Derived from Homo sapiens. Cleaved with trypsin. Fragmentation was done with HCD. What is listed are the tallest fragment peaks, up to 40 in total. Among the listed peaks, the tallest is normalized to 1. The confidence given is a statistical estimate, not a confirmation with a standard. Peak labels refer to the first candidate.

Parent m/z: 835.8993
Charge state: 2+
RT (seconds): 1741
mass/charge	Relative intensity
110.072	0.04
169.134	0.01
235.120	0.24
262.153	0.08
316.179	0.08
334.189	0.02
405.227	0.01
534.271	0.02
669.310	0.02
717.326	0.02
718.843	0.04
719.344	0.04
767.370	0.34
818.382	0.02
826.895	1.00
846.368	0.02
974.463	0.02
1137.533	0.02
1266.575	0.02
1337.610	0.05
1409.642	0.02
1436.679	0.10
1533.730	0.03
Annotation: 262.15 is y2, 717.33 is y5, 846.37 is y6, 974.46 is y7, 1137.53 is y8, 1266.58 is y9, 1337.61 is y10, 669.31 is y10²⁺, 1436.68 is y11, 718.84 is y11²⁺, 1533.73 is y12, 767.37 is y12²⁺, 235.12 is b2, 334.19 is b3, 405.23 is b4, 534.27 is b5, 1409.64 is b11, 316.18 is b3-H2O, 826.90 is p-H2O²⁺, 110.07 is Imm-H, 719.34 is y11²⁺ M+1
ID: HPVAEYKEYYESR
Probability: 0.99
Elemental formula: C76H107N19O24 | Calculated monoisotopic mass: 1669.7736 Da | Precursor error: +6.2 ppm | Share of listed intensity explained: 99% | Cleavages seen: 9 of 12 | Source protein: Procollagen galactosyltransferase 2 (COLGALT2, Q8IYK4) | Protein's organism: Homo sapiens | Observed mass: 1669.784 Da